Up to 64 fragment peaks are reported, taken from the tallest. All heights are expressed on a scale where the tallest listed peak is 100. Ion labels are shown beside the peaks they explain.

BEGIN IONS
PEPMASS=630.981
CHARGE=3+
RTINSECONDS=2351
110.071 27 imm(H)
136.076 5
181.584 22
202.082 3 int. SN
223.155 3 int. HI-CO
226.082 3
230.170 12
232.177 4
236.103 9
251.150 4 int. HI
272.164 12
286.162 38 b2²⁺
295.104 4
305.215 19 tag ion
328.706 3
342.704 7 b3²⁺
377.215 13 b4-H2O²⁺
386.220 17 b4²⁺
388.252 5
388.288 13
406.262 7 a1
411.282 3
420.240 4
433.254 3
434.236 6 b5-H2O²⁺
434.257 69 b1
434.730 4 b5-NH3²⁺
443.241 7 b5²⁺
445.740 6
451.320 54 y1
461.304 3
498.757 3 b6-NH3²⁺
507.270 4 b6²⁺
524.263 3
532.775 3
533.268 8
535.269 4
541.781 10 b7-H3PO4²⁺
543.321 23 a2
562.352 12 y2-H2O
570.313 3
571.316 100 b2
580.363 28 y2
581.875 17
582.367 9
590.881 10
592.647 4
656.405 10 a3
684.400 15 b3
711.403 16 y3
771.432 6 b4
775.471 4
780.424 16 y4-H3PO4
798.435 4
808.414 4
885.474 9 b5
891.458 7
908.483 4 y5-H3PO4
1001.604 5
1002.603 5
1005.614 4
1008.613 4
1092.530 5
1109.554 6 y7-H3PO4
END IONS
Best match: [+304.2071]-EHISNQS[+79.9663]MEK[+304.2071] (confident, 99%)
Mods: a TMTpro tag on the N-terminus, phosphorylation on S7 and a TMTpro tag on K10; Monoisotopic mass: 1889.9204 Da; Bond coverage: 9 of 9; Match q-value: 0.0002; Order not shown by the fragments: none

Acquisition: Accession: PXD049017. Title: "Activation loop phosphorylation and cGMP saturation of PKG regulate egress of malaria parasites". Species: Plasmodium falciparum 3D7. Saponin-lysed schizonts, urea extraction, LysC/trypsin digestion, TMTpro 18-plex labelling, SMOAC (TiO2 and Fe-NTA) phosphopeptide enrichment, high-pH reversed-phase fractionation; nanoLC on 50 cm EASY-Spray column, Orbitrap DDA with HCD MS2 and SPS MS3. Conditions of this sample: strain: 3D7; material: schizonts; treatment: compound 2 for 2 h then washout for 15 min; extract: phosphopeptides (SMOAC TiO2 and Fe-NTA), high pH reversed-phase fraction; tmt mix: PKG-GFP control, pkg T695A and pkg T695E lines (rapamycin treated), 3 biological x 2 technical replicates; fraction: 4. Digestion enzyme: trypsin. Fragment spectra were generated by HCD and measured on Orbitrap Eclipse.